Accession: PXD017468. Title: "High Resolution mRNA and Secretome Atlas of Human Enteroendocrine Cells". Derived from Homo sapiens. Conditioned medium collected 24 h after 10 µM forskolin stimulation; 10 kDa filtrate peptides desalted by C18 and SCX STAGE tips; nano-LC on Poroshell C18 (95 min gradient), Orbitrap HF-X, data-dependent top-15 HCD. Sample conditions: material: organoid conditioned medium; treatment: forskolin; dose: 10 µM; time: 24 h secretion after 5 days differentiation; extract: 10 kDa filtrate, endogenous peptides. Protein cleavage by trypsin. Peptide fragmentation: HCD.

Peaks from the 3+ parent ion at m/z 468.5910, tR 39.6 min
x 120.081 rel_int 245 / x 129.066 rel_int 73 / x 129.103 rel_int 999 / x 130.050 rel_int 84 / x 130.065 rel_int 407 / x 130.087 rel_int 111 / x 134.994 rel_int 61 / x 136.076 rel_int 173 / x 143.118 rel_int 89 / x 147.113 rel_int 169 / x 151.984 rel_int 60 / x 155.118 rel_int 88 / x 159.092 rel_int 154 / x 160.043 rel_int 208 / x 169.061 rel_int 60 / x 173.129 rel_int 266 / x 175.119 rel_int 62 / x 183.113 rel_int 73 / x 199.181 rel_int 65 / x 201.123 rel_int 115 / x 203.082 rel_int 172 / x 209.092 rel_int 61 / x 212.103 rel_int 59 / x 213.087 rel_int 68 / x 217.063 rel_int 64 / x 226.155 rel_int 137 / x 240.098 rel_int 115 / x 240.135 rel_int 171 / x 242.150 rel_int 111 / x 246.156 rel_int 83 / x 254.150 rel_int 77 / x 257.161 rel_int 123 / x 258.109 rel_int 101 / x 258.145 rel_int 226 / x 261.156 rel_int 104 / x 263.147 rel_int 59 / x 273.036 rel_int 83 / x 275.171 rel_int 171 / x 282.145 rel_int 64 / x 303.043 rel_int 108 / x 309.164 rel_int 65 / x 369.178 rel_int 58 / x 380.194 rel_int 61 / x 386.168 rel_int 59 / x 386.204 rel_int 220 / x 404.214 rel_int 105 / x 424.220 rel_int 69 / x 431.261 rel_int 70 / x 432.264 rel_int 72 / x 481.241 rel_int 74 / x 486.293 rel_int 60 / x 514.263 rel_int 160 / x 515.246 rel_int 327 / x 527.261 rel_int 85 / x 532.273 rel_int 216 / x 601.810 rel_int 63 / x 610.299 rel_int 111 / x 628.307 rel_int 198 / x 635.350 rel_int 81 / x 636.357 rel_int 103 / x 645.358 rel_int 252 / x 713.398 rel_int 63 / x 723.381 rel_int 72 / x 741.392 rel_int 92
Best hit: ETKWTLLQEQK
Probability correct: 99%
Modified residues: none | Formula: C63H102N16O20 | Calculated monoisotopic mass: 1402.7456 Da | Intensity explained: 44% | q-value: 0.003 | Taxon: Homo sapiens | Cleavage: one end was not made by the enzyme | Residues whose order the peaks leave open: E1-L6
Assigned peaks:
x 120.081 rel_int 245 label ? / x 129.066 rel_int 73 label ? / x 129.103 rel_int 999 label y1-H2O / x 130.050 rel_int 84 label ? / x 130.065 rel_int 407 label ? / x 130.087 rel_int 111 label y1-NH3 / x 134.994 rel_int 61 label ? / x 136.076 rel_int 173 label ? / x 143.118 rel_int 89 label ? / x 147.113 rel_int 169 label y1 / x 151.984 rel_int 60 label ? / x 155.118 rel_int 88 label ? / x 159.092 rel_int 154 label imm W / x 160.043 rel_int 208 label ? / x 169.061 rel_int 60 label ? / x 173.129 rel_int 266 label ? / x 175.119 rel_int 62 label ? / x 183.113 rel_int 73 label ? / x 199.181 rel_int 65 label ? / x 201.123 rel_int 115 label ? / x 203.082 rel_int 172 label ? / x 209.092 rel_int 61 label ? / x 212.103 rel_int 59 label ? / x 213.087 rel_int 68 label b2-H2O / x 217.063 rel_int 64 label ? / x 226.155 rel_int 137 label ? / x 240.098 rel_int 115 label ? / x 240.135 rel_int 171 label ? / x 242.150 rel_int 111 label ? / x 246.156 rel_int 83 label ? / x 254.150 rel_int 77 label ? / x 257.161 rel_int 123 label y2-H2O / x 258.109 rel_int 101 label ? / x 258.145 rel_int 226 label y2-NH3 / x 261.156 rel_int 104 label ? / x 263.147 rel_int 59 label ? / x 273.036 rel_int 83 label ? / x 275.171 rel_int 171 label y2 / x 282.145 rel_int 64 label ? / x 303.043 rel_int 108 label ? / x 309.164 rel_int 65 label ? / x 369.178 rel_int 58 label ? / x 380.194 rel_int 61 label ? / x 386.168 rel_int 59 label internal QEQ / x 386.204 rel_int 220 label y3-H2O / x 404.214 rel_int 105 label y3 / x 424.220 rel_int 69 label ? / x 431.261 rel_int 70 label ? / x 432.264 rel_int 72 label ? / x 481.241 rel_int 74 label ? / x 486.293 rel_int 60 label ? / x 514.263 rel_int 160 label y4-H2O / x 515.246 rel_int 327 label y4-NH3 / x 527.261 rel_int 85 label b4-H2O / x 532.273 rel_int 216 label y4 / x 601.810 rel_int 63 label ? / x 610.299 rel_int 111 label ? / x 628.307 rel_int 198 label b5-H2O / x 635.350 rel_int 81 label ? / x 636.357 rel_int 103 label ? / x 645.358 rel_int 252 label y5 / x 713.398 rel_int 63 label ? / x 723.381 rel_int 72 label ? / x 741.392 rel_int 92 label b6-H2O